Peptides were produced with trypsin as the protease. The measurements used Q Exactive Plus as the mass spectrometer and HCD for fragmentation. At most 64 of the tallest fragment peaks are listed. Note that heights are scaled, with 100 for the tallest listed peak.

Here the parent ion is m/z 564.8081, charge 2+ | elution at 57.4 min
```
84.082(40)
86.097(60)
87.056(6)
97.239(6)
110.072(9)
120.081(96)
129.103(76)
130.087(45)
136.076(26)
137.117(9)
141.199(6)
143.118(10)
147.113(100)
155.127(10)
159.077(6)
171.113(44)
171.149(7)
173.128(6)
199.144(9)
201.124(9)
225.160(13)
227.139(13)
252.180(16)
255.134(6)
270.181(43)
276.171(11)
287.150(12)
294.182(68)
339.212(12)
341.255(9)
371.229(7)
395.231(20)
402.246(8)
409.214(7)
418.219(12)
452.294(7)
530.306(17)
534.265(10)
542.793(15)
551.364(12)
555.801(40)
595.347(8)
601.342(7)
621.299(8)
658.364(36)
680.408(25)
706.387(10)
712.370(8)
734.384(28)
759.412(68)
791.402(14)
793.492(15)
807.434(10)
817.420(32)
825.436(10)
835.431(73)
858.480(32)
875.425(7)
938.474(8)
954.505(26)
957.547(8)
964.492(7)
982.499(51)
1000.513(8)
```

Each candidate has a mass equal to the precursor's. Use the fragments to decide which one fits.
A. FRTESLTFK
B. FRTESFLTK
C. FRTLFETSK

FRTESLTFK (A). How many b and y ions does each candidate match? 11 for A, 6 for B and 3 for C.

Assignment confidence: confident, 99%
Peaks accounted for:
84.082  Imm-K-NH3
86.097  Imm-L/I
120.081  Imm-F
129.103  y1-H2O
130.087  y1-NH3
147.113  y1
173.128  int(SL-CO)
201.124  int(SL)
276.171  y2-H2O
287.150  b2-NH3
294.182  y2
395.231  y3
409.214  b7-H2O 2+
418.219  b7 2+
534.265  b4
555.801  precursor-H2O 2+
595.347  y5
621.299  b5
706.387  a6
734.384  b6
807.434  a7
817.420  b7-H2O
825.436  y7
835.431  b7
954.505  a8
964.492  b8-H2O
982.499  b8
Probable co-eluting peptide: VAVVTGAGAGLGR/2 at m/z 564.33, with b2 171.113, b3 270.181, y4 402.246, y6 530.306, y7 601.342, y8 658.364, y9 759.412, y10 858.480, y11 957.547